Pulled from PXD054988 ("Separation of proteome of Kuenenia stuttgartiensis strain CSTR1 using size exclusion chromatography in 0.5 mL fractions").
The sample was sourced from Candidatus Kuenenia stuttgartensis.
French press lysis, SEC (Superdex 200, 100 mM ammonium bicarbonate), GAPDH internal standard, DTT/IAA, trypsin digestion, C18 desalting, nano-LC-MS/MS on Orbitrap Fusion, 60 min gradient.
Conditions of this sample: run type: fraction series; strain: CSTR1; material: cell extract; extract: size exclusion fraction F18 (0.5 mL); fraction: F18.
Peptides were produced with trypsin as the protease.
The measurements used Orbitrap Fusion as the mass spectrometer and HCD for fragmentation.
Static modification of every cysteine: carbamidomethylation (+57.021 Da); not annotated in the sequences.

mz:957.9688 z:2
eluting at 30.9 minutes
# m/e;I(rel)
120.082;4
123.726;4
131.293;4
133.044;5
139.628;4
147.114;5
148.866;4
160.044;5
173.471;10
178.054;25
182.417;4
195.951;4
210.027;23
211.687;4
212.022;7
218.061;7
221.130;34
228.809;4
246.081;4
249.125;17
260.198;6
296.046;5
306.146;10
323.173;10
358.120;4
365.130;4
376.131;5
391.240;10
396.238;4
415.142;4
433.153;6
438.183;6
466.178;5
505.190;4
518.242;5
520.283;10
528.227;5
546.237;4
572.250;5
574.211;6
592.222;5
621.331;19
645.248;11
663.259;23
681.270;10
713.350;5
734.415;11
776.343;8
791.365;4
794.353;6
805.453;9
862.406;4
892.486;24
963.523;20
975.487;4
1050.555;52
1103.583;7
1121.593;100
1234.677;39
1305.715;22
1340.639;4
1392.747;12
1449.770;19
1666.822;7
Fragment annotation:
- imm(F), 120.082
- imm(C(cam)), 133.044
- y1, 147.114
- int GC, 218.061
- a2, 221.130
- b2, 249.125
- y2, 260.198
- b3, 306.146
- int FGC, 365.130
- int CGSA, 376.131
- y3, 391.240
- a4, 438.183
- b4, 466.178
- b5-18, 505.190
- y4, 520.283
- b6-18, 592.222
- y5, 621.331
- b7-18, 663.259
- b7, 681.270
- y6, 734.415
- b8-18, 776.343
- b8, 794.353
- y7, 805.453
- y8, 892.486
- y9, 963.523
- y10, 1050.555
- y11-18, 1103.583
- y11, 1121.593
- y12, 1234.677
- y13, 1305.715
- y14, 1392.747
- y15, 1449.770
- y17, 1666.822
Likeliest peptide: TFGCGSAIASASALTEMIK 99%
Mods: only the fixed ones | Elemental formula: C81H135N21O28S2 | Monoisotopic mass: 1913.9227 Da | Precursor error: +0.2 ppm | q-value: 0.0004 | From protein: Nitrogen fixation protein NifU (nifU, Q1Q2D7) | Location: 58-76 | Residues the ladder does not order: T1-F2